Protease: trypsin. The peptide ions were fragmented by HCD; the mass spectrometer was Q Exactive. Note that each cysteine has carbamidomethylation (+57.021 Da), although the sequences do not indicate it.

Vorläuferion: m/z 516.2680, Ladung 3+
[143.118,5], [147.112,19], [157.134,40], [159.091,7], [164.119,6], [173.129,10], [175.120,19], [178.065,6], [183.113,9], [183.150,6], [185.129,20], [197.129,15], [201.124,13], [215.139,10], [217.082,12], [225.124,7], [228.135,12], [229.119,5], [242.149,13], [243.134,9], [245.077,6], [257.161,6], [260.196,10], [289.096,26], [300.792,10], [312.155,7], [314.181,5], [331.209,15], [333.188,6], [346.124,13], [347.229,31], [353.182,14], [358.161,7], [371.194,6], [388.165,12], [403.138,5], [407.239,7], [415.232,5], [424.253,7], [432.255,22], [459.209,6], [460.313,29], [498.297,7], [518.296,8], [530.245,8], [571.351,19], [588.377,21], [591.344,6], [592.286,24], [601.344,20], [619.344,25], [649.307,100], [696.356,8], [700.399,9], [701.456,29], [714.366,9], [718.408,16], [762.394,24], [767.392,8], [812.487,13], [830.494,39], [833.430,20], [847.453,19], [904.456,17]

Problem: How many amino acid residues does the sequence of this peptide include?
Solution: Length: 15 residues.

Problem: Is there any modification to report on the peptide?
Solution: No, there is none to report.

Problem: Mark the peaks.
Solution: y1 +R 175.12; y3 +GV 331.21; y4 +T 432.26; y5 +C 592.29; y6 +G 649.31; y7 +L 762.39; y8 +A 833.43; y9 +A 904.46; b2 +AL 185.13; b5 +TDE 530.25; b7 +LA 714.37; y2-NH3 257.16; y3-NH3 314.18; y4-NH3 415.23; b7-H2O 696.36; b8-H2O 767.39; a2 157.13; internal ALG 242.15; internal TDE 346.12; internal DEL 358.16; internal LTDE 459.21

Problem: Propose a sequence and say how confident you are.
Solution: ALTDELAALGCTGVR
Confidence: 0.99
Close rivals: n/a
Likely also present: KFLETVELQISLK, charge 3, m/z 516.64; its peaks: y1 147.11; y2 260.20; y3 347.23; y4 460.31; b4 518.30; b5 619.34; y6 701.46; b6 718.41; y7 830.49; b7 847.45